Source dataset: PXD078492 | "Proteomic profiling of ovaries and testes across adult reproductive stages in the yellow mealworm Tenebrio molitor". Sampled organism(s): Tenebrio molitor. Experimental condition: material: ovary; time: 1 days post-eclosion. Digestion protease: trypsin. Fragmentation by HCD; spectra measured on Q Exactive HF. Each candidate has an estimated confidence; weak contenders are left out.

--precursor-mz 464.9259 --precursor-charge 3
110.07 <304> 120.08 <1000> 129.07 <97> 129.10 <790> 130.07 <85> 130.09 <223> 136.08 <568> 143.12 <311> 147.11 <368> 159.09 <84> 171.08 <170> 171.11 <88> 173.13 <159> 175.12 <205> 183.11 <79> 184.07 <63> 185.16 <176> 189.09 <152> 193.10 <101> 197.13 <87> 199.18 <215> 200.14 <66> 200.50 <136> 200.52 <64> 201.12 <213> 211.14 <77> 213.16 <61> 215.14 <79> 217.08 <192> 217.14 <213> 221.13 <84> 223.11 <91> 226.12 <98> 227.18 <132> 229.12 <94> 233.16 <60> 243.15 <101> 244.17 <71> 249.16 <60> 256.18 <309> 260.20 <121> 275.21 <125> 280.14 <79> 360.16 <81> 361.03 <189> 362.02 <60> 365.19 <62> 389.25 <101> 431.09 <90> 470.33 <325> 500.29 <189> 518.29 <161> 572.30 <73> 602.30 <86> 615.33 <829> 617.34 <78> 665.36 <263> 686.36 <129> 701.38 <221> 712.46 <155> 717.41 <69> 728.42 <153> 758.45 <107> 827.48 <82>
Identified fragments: 120.08 -> b2-NH3++; 129.10 -> y1-H2O; 130.09 -> y1-NH3; 147.11 -> y1; 256.18 -> b2; 275.21 -> y2; 360.16 -> internal PFD; 389.25 -> y3; 500.29 -> b4; 518.29 -> y4; 615.33 -> b5; 665.36 -> y5
Matches:
1. RVPFDLFENKK - very strong
PTMs: none; Calculated monoisotopic mass: 1391.7561 Da; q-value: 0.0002; Neutral mass: 1391.756 Da